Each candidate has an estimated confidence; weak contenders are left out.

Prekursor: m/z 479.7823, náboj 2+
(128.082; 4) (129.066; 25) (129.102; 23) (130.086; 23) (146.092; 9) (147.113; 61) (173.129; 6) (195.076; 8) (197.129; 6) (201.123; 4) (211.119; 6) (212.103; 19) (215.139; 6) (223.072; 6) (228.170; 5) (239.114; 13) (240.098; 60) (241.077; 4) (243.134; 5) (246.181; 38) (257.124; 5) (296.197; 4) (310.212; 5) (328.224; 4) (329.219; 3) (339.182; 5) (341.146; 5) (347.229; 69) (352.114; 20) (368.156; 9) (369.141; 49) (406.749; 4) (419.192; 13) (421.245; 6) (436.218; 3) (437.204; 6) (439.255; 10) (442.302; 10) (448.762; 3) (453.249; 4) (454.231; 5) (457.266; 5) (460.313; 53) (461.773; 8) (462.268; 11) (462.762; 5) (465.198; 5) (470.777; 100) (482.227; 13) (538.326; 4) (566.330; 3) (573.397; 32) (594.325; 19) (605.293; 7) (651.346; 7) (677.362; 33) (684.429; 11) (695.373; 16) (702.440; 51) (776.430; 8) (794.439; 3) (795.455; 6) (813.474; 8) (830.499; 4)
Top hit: QQELLTVK 99%
Modified residues: none | Theoretical neutral mass: 957.5495 Da | Backbone bonds with an ion: 7 of 7 | Measured neutral mass: 957.550 Da | Residues the ladder does not order: none
Fragment annotation:
m/z 470.777: parent-H2O++
m/z 347.229: y3
m/z 147.113: y1
m/z 240.098: b2-NH3
m/z 460.313: y4
m/z 702.440: y6
m/z 369.141: b3-NH3
m/z 246.181: y2
m/z 573.397: y5
m/z 130.086: y1-NH3
m/z 129.102: y1-H2O
m/z 594.325: b5-H2O
m/z 695.373: b6-H2O
m/z 482.227: b4-NH3
m/z 239.114: b2-H2O
m/z 684.429: y6-H2O
m/z 442.302: y4-H2O
m/z 368.156: b3-H2O
m/z 813.474: y7-NH3
m/z 173.129: internal TV-CO
m/z 215.139: internal LT
m/z 197.129: internal LT-H2O
m/z 257.124: b2
m/z 457.266: internal ELLT
m/z 243.134: internal EL
m/z 310.212: internal LLT-H2O
m/z 228.170: y2-H2O
m/z 406.749: y7-H2O++
m/z 830.499: y7
m/z 328.224: internal LLT
m/z 201.123: internal TV
m/z 794.439: b7-H2O
m/z 329.219: y3-H2O

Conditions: Fragmented using HCD. Source: synthetic peptides.